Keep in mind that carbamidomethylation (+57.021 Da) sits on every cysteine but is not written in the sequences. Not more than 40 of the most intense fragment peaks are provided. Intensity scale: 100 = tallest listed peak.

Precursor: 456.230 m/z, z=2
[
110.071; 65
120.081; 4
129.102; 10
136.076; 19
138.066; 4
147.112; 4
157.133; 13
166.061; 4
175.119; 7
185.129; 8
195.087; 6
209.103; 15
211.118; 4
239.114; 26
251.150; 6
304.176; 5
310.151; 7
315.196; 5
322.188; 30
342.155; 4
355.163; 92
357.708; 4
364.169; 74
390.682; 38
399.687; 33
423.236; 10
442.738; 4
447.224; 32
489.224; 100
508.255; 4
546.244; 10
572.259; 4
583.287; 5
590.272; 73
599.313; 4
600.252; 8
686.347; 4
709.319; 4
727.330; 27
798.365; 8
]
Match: IAHTPCGR [confident]
Explained intensity: 86% | Backbone bonds with an ion: 5 of 7 | Observed mass: 910.445 Da | Stretches of unproven order: P5-G7
Annotated peaks: {"175.119": "y1", "489.224": "y4", "590.272": "y5", "727.330": "y6", "364.169": "y6^2+", "798.365": "y7", "399.687": "y7^2+", "185.129": "b2", "322.188": "b3", "423.236": "b4", "572.259": "y5-18", "709.319": "y6-18", "355.163": "y6-18^2+", "390.682": "y7-18^2+", "304.176": "b3-18", "157.133": "a2", "447.224": "precursor-18^2+", "209.103": "internal AH", "211.118": "internal HT-28", "239.114": "internal HT", "310.151": "internal AHT", "110.071": "imm H"}

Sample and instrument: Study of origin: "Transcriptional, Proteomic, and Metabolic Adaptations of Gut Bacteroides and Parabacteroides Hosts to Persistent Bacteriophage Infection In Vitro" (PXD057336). The digestion used trypsin. For these measurements the instrument was Orbitrap Exploris 480 and fragmentation was done by HCD.